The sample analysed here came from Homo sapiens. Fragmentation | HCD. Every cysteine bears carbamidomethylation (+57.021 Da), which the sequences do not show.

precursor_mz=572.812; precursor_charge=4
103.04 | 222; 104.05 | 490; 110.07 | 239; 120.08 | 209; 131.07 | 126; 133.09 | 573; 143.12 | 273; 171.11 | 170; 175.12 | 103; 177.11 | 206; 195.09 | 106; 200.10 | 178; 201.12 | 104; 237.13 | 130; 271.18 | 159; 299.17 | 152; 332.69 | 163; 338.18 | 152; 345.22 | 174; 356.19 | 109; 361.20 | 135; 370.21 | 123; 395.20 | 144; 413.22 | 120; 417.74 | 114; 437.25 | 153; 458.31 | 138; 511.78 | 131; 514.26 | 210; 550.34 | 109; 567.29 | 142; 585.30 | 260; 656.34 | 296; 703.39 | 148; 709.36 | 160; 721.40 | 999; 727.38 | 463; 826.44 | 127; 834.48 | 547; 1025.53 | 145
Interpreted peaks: 356.19 [y3 +HTV], 413.22 [y4 +G], 514.26 [y5 +T], 585.30 [y6 +A], 656.34 [y7 +A], 727.38 [y8 +A], 826.44 [y9 +V], 1025.53 [y11 +AQ], 237.13 [b2 +HV], 338.18 [b3 +T], 437.25 [b4 +V], 550.34 [b5 +I], 332.69 [b7(2+) +GG], 721.40 [b8 +G], 361.20 [b8(2+)], 834.48 [b9 +L], 417.74 [b9(2+)], 511.78 [b11(2+) +MG], 201.12 [y2-H2O], 395.20 [y4-H2O], 567.29 [y6-H2O], 709.36 [y8-H2O], 703.39 [b8-H2O], 143.12 [int IG-CO], 171.11 [int IG], 195.09 [int GH], 200.10 [int AQ], 299.17 [int AQV], 370.21 [int GIAQ], 104.05 [immonium M], 110.07 [immonium H]
Interpretation: HVTVIGGGLMGAGIAQVAAATGHTV
Estimated confidence: 0.99
Mods: none; Share of listed intensity explained: 78%; From protein: Hydroxyacyl-coenzyme A dehydrogenase, mitochondrial (HADH, Q16836); Protein's organism: Homo sapiens; Precursor neutral mass: 2287.219 Da